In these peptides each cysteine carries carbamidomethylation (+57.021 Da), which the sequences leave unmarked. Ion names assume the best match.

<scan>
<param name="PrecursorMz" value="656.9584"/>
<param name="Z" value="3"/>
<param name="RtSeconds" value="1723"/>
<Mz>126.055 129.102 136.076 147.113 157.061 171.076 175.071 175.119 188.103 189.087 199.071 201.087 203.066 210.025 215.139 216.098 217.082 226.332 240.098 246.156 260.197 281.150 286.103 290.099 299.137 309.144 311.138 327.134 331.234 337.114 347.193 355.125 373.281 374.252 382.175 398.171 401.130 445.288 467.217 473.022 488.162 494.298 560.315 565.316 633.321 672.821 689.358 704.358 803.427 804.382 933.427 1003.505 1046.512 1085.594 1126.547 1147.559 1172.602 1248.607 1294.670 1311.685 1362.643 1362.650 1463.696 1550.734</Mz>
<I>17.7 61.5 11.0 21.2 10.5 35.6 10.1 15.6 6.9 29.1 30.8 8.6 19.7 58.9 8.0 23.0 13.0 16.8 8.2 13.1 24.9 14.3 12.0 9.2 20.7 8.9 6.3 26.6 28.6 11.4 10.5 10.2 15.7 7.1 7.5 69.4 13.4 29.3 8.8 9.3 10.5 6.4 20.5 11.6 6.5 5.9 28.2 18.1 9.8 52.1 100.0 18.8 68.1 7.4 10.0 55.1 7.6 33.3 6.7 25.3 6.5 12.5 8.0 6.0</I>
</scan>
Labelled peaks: 933.427 = y8 | 1046.512 = y9 | 1147.559 = y10 | 804.382 = y7 | 1248.607 = y11 | 199.071 = b2-H2O | 445.288 = y4 | 189.087 = a2 | 689.358 = y6 | 216.098 = internal-TN | 560.315 = y5 | 203.066 = internal-SD | 175.119 = y1 | 401.130 = b4-H2O | 246.156 = y2 | 217.082 = b2 | 1362.650 = y12 | 286.103 = b3-H2O | 157.061 = internal-SS-H2O | 488.162 = b5-H2O | 175.071 = internal-SS | 290.099 = internal-SSD | 467.217 = y8++ | 215.139 = internal-TI | 1463.696 = y13 | 374.252 = y3 | 188.103 = internal-TN-CO | 1550.734 = y14 | 672.821 = y12-H2O++
Shortlist:
1. ESSDSTNTTIEDEDAKAR: 99%
Molecular formula: C76H125N23O38; Calculated monoisotopic mass: 1967.8556 Da; Precursor mass error: -1.1 ppm; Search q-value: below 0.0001; Protein's organism: Rattus norvegicus

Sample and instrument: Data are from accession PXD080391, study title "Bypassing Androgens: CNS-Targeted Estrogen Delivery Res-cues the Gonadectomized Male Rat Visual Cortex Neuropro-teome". Sample species: Rattus norvegicus. Experimental condition: strain: Brown Norway; material: visual cortex. enzyme=trypsin. Instrument used: Orbitrap Exploris 480.